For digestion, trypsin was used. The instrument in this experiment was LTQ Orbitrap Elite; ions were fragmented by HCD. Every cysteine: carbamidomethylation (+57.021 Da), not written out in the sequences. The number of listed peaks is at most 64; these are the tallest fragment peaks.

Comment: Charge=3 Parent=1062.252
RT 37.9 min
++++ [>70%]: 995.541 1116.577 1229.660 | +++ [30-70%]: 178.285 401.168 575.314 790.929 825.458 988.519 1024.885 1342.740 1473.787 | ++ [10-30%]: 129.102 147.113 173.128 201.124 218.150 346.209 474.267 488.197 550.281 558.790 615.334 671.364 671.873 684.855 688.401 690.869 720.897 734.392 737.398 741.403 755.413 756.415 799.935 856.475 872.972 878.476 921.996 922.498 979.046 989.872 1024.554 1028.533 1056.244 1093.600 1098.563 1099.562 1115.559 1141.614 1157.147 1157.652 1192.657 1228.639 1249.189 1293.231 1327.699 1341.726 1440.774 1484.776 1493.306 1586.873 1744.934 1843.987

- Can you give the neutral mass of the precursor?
  3183.734 Da, obtained as 3 × (m/z − 1.00728).

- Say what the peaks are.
  147.113 -> y1, 218.150 -> y2, 346.209 -> y3, 474.267 -> y4, 575.314 -> y5, 688.401 -> y6, 825.458 -> y7, 988.519 -> y8, 1116.577 -> y9, 558.790 -> y9 2+, 1229.660 -> y10, 615.334 -> y10 2+, 1342.740 -> y11, 671.873 -> y11 2+, 1473.787 -> y12, 737.398 -> y12 2+, 1586.873 -> y13, 1744.934 -> y15, 872.972 -> y15 2+, 1843.987 -> y16, 922.498 -> y16 2+, 979.046 -> y17 2+, 1157.147 -> y20 2+, 1192.657 -> y21 2+, 995.541 -> y27 3+, 1024.554 -> y28 3+, 201.124 -> b2, 1115.559 -> b11, 1228.639 -> b12, 1341.726 -> b13, 671.364 -> b13 2+, 1440.774 -> b14, 720.897 -> b14 2+, 799.935 -> b16 2+, 856.475 -> b17 2+, 921.996 -> b18 2+, 1249.189 -> b23 2+, 129.102 -> y1-H2O, 1098.563 -> y9-H2O, 1099.562 -> y9-NH3, 550.281 -> y9-NH3 2+, 755.413 -> b15-H2O 2+, 790.929 -> b16-H2O 2+, 173.128 -> a2, 1056.244 -> precursor-H2O 3+, 401.168 -> internal PSTD, 488.197 -> internal PSTDS, 1024.885 -> y28 3+ iso1, 1157.652 -> y20 2+ iso1

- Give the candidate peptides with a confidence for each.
  ISPSTDSLAKDLIVSALMLIQYHLTQQAK
Confidence: 99%